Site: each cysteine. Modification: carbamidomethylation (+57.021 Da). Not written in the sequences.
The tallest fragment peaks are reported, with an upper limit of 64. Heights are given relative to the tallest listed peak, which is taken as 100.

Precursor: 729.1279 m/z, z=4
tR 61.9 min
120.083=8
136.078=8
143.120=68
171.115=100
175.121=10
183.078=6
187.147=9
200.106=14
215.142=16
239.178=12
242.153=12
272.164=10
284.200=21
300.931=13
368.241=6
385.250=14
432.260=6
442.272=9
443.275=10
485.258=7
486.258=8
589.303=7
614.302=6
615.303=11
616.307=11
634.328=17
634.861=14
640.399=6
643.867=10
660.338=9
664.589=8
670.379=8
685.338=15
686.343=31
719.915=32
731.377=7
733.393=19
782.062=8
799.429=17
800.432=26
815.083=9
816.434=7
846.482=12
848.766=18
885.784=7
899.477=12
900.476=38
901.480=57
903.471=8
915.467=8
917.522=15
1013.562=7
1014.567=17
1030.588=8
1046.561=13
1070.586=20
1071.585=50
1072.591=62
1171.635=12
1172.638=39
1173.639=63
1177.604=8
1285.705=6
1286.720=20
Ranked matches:
1. GLAQTVDM(ox)AHEIGIAAAAMEAIVSDKER: 0.99
Modified residues: oxidation on M8 | Calculated mass: 2912.4372 Da | Error: +15.5 ppm | Matched intensity: 36% | Bonds covered: 16 of 27 | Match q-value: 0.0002 | Observed mass: 2912.482 Da | Stretches of unproven order: G1-L2, D7-I12, G13-I14, S24-D25, K26-E27
Peak labels:
120.083=8 ?
136.078=8 ?
143.120=68 a2
171.115=100 b2
175.121=10 y1
183.078=6 ?
187.147=9 ?
200.106=14 ?
215.142=16 ?
239.178=12 ?
242.153=12 b3
272.164=10 ?
284.200=21 internal IGI
300.931=13 ?
368.241=6 ?
385.250=14 ?
432.260=6 y3
442.272=9 ?
443.275=10 ?
485.258=7 ?
486.258=8 ?
589.303=7 y10++
614.302=6 ?
615.303=11 ?
616.307=11 y5-H2O
634.328=17 y5
634.861=14 ?
640.399=6 ?
643.867=10 ?
660.338=9 y12++
664.589=8 ?
670.379=8 ?
685.338=15 ?
686.343=31 ?
719.915=32 ?
731.377=7 y14++
733.393=19 y6
782.062=8 y22+++
799.429=17 ?
800.432=26 ?
815.083=9 y23+++
816.434=7 y16++
846.482=12 y7
848.766=18 y24+++
885.784=7 ?
899.477=12 ?
900.476=38 y8-NH3
901.480=57 ?
903.471=8 ?
915.467=8 ?
917.522=15 y8
1013.562=7 ?
1014.567=17 ?
1030.588=8 ?
1046.561=13 y9
1070.586=20 ?
1071.585=50 ?
1072.591=62 ?
1171.635=12 ?
1172.638=39 ?
1173.639=63 ?
1177.604=8 y10
1285.705=6 ?
1286.720=20 ?

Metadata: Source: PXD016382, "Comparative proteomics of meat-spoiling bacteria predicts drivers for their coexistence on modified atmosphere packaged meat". The protease here was trypsin. Acquisition: HCD on Q Exactive HF-X.